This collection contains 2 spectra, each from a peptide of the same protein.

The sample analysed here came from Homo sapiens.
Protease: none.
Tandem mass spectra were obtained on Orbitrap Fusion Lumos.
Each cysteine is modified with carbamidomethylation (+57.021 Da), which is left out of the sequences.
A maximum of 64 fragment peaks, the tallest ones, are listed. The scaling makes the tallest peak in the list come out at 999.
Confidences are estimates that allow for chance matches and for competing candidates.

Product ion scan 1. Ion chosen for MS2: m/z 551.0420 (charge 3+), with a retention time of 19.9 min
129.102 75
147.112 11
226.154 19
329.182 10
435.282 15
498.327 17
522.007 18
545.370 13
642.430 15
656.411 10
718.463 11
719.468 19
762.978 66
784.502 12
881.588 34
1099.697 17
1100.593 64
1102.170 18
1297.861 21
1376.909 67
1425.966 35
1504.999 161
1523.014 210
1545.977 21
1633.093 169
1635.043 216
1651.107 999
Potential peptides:
#1 KPKVTKAKKAAPKKK [high, 99%]
Fragment matches:
parent	1651.107
y14	1523.014
b14	1504.999
y1-H2O	129.102
b13	1376.909
y13	1425.966
b8	881.588
y12	1297.861
b2	226.154
y6	642.430
parent-NH3(3+)	545.370
y1	147.112

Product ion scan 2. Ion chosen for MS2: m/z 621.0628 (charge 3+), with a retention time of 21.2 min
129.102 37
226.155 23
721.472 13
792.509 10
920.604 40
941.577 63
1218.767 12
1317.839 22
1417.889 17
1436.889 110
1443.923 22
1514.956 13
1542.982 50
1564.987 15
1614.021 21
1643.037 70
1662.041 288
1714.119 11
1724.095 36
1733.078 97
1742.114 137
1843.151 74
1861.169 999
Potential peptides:
#1 KAPKPKAAKPKSGKPKVT [high, 99%]
Fragment matches:
parent	1861.169
y16	1662.041
b17	1742.114
y14	1436.889
y17	1733.078
b16	1643.037
y9	941.577
b9	920.604
b17-H2O	1724.095
int(PK)	226.155
b14	1417.889
y15	1564.987
b15	1514.956
b7	721.472
a17	1714.119
b8	792.509

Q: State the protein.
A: Histone H1.3 (H1-3, P16402).

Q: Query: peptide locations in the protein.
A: KAPKPKAAKPKSGKPKVT (194-211), KPKVTKAKKAAPKKK (207-221).

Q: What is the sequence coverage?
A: 28 of 221 residues covered (13%).